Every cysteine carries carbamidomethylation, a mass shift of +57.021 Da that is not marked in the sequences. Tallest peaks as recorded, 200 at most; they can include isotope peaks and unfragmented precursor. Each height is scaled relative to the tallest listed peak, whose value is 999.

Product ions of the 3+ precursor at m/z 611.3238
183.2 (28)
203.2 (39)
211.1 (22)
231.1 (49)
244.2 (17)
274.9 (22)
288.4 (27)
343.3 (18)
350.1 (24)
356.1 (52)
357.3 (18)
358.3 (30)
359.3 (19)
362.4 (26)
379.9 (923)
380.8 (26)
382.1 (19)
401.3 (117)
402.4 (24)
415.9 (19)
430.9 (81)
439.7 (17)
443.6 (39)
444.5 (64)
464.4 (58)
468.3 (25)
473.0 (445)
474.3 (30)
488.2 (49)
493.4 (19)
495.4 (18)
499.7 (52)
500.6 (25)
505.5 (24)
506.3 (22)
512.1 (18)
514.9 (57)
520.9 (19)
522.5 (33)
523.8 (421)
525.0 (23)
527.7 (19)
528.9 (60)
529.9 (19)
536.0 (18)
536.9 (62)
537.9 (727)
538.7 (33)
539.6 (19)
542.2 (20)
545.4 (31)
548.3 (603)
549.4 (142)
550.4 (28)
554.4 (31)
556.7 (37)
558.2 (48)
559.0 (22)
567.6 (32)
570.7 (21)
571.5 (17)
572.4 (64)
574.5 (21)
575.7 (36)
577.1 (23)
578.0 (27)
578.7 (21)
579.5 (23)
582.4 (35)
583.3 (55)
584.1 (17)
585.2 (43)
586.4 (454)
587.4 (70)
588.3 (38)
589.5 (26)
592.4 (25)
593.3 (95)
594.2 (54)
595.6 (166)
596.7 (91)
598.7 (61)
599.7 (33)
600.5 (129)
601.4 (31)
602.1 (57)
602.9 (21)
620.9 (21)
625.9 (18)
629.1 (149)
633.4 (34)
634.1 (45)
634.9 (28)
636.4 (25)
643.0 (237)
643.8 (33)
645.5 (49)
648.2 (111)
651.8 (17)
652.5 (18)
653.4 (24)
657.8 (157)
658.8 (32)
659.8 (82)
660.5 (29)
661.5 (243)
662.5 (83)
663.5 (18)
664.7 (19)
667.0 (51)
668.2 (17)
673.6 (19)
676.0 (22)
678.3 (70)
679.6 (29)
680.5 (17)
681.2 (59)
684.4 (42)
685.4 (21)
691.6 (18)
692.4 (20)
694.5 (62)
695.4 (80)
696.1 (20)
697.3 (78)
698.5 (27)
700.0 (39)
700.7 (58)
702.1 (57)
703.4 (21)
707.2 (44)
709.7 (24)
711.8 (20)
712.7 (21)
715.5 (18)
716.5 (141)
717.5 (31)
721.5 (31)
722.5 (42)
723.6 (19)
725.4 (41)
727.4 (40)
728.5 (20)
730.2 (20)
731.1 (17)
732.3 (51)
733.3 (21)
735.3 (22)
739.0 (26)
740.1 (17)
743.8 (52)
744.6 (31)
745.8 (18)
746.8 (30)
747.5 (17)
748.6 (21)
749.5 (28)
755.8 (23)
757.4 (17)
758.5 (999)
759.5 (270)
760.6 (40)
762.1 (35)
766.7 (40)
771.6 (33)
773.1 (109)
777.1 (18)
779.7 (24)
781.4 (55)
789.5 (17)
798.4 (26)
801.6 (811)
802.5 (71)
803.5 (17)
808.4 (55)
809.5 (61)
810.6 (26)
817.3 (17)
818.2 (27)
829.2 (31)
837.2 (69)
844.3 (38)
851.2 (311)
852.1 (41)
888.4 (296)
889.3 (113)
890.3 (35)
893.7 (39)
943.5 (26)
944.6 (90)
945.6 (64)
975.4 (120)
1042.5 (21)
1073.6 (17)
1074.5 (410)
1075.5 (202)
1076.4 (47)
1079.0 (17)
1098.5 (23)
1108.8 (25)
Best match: MVDEHLYWPLFLIR - almost certain
Chemical formula: C89H130N20O20S; Calculated monoisotopic mass: 1830.9491 Da; Error: +0.3 ppm; Cleavages seen: 9 of 13; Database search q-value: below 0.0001; From protein: Failed axon connections-like protein (A0A8W8L3P2); Location: 139-152; Taxon: Magallana gigas
Explained peaks: 758.5 y6, 379.9 y6 2+, 801.6 y12 2+, 537.9 b8 2+, 548.3 y4, 586.4 b9 2+, 473.0 y7 2+, 1074.5 b8, 851.2 y13 2+, 888.4 b7, 759.5 y6 isotope, 661.5 y5, 643.0 b10 2+, 1075.5 b8 isotope, 549.4 y4 isotope, 716.5 b11 2+, 401.3 y3, 889.3 b7 isotope, 773.1 b12 2+, 944.6 y7, 662.5 y5 isotope, 945.6 y7 isotope, 231.1 b2, 725.4 b6, 402.4 y3 isotope

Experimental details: This sample is of Magallana gigas origin. Sample details: material: gill mitochondria; extract: phosphoprotein-enriched mitochondrial proteins. Peptides were produced with trypsin as the protease. Low-resolution MS/MS; allow 0.5 m/z on fragment masses.